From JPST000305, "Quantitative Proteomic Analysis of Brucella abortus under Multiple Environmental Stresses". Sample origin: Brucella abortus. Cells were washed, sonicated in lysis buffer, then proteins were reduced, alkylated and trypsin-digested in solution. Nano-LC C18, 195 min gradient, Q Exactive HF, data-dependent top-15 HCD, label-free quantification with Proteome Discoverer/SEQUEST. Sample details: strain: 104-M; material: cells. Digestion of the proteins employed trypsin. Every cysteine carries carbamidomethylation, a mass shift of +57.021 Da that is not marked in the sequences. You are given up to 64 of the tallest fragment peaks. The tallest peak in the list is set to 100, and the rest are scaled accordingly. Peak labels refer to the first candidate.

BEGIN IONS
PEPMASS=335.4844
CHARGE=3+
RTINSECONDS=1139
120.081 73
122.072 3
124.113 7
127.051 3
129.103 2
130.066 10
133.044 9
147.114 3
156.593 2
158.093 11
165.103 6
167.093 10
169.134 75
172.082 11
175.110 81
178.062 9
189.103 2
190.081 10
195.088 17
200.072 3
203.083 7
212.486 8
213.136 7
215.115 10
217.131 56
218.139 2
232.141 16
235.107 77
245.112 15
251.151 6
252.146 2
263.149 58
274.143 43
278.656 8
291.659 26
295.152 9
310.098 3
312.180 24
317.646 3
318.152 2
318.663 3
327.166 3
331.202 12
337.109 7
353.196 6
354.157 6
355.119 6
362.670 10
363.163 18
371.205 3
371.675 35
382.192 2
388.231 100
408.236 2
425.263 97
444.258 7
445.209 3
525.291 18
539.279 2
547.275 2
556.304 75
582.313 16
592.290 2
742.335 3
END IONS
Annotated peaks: 232.141 is y2 +GR, 388.231 is y4 +GV, 525.291 is y5 +H, 263.149 is y5++, 582.313 is y6 +G, 291.659 is y6++, 742.335 is y7 +C, 371.675 is y7++, 445.209 is y8++ +F, 158.093 is y1-NH3, 215.115 is y2-NH3, 371.205 is y4-NH3, 363.163 is y7-NH3++, 235.107 is a2, 355.119 is internal CGH, 120.081 is immonium F, 133.044 is immonium C(cam)
Candidate: DFCGHGVGR
Confidence: high, 99%
Modified residues: only the fixed ones; Molecular formula: C41H61N15O13S; Calculated monoisotopic mass: 1003.4294 Da; Error: +2.0 ppm; Backbone bonds with an ion: 6 of 8; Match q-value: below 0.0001; Protein: Methionine aminopeptidase (map, Q57CL4); Order not fixed by the main ion series: G6-V7, G8-R9